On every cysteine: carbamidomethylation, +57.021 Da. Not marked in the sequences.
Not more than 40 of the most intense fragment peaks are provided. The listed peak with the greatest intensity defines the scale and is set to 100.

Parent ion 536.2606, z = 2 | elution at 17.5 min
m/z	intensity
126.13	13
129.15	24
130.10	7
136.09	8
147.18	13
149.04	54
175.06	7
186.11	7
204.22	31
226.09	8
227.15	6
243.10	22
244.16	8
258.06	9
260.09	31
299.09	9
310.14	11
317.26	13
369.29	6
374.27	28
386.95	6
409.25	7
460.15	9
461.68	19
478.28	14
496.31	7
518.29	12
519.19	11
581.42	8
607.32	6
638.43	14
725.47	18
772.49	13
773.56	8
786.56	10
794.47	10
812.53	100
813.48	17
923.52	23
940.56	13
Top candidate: MQSSTYGIGK
Estimated probability: 99%
Molecular formula: C45H74N12O16S
Calculated mass: 1070.5066 Da
Precursor mass error: +0.0 ppm
Cleavages seen: 8 of 9
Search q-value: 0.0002
Order not fixed by the main ion series: T5-Y6
Interpreted peaks:
129.15 → y_1-H2O
136.09 → Imm-Y
147.18 → y_1
186.11 → y_2-H2O
204.22 → y_2
243.10 → b_2-NH3
260.09 → b_2
317.26 → y_3
374.27 → y_4
518.29 → b_5-NH3
638.43 → y_6
725.47 → y_7
794.47 → y_8-H2O
812.53 → y_8
813.48 → y_8 iso1
923.52 → y_9-NH3
940.56 → y_9

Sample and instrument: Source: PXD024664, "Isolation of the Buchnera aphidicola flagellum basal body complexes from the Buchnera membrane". The sample material stems from Buchnera aphidicola str. APS (Acyrthosiphon pisum). The sample: strain: APS (symbiont of Acyrthosiphon pisum); material: Buchnera cells isolated from pea aphids; host: Acyrthosiphon pisum line LSR1, 4th instar. The proteins were cleaved with trypsin. Mass spectrometer: Orbitrap Fusion. Low-resolution MS/MS; allow 0.5 m/z on fragment masses.